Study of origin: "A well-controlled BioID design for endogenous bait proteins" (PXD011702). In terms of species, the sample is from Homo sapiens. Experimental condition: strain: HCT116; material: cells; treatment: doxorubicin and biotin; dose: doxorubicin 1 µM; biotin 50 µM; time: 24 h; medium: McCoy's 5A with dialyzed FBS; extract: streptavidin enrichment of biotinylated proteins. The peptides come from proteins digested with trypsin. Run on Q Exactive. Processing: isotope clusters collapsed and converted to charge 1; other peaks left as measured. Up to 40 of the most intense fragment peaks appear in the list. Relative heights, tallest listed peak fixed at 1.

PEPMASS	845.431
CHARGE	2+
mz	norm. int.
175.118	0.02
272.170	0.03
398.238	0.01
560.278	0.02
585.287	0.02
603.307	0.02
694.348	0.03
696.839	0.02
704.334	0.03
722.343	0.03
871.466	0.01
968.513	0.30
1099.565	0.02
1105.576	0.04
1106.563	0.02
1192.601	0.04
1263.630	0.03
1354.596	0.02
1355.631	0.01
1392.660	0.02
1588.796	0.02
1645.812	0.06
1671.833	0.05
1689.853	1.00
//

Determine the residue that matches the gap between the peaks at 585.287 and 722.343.
The gap comes to 137.056. The residue that fits is histidine (H), residue mass 137.059.

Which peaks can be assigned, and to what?
175.118,y1
272.170,y2
585.287,b6
694.348,a7
696.839,y13^2+
704.334,b7-18
722.343,b7
871.466,y8
968.513,y9
1105.576,y10
1192.601,y11
1263.630,y12
1392.660,y13
1588.796,y15
1689.853,precursor

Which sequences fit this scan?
{"TPVEASHPVENASVPR": "99%"}

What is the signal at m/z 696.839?
The peak at m/z 696.839 is assigned to y13^2+, which represents the last 13 residues (EASHPVENASVPR), charge 2+.

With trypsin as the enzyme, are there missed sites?
None.

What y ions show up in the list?
y1, y2, y8, y9, y10, y11, y12, y13 and y15.